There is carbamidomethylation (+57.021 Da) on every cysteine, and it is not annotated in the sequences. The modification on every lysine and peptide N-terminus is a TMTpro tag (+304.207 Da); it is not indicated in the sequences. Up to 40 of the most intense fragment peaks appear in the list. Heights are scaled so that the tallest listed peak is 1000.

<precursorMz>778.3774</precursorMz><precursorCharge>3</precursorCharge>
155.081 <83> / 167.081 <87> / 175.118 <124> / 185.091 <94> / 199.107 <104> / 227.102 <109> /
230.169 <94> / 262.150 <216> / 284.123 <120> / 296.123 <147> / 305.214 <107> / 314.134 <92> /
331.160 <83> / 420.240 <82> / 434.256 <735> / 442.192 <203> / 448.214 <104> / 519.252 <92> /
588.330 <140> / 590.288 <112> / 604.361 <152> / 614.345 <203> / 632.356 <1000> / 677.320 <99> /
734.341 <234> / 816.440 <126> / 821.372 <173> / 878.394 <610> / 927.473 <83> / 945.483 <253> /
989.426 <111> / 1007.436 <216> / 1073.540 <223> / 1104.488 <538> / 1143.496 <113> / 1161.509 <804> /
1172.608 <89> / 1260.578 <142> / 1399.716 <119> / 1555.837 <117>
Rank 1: EPTPSEQVGPEGSGSAAGESR
Reliability: very strong, 99%
Modified residues: only the fixed ones; Formula: C89[13C]7H154N26[15N]2O39; Mass error: +0.0 ppm; Explained intensity: 92%; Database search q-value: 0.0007; Neutral mass: 2332.110 Da; Order taken from the database: P2-T3, P4-S5, G18-E19
Explained peaks: int. GP (155.081), int. PS-H2O (167.081), y1 (175.118), int. PS (185.091), int. PT (199.107), int. PE (227.102), y2 (262.150), int. GPE (284.123), int. PSE-H2O (296.123), cleaved tag (305.214), int. PSE (314.134), b1 (434.256), int. PSEQ (442.192), y4 (448.214), y5 (519.252), y6 (590.288), a3 (604.361), b3-H2O (614.345), b3 (632.356), y7 (677.320), y8 (734.341), b5 (816.440), y9 (821.372), y10 (878.394), b6-H2O (927.473), b6 (945.483), y11-H2O (989.426), y11 (1007.436), b7 (1073.540), y12 (1104.488), y13-H2O (1143.496), y13 (1161.509), b8 (1172.608), y14 (1260.578)

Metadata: The sample was sourced from Mus musculus. Experimental condition: material: chondrocytes; extract: total protein (unenriched); fraction: 03. For digestion, trypsin was used. For these measurements the instrument was Orbitrap Fusion Lumos.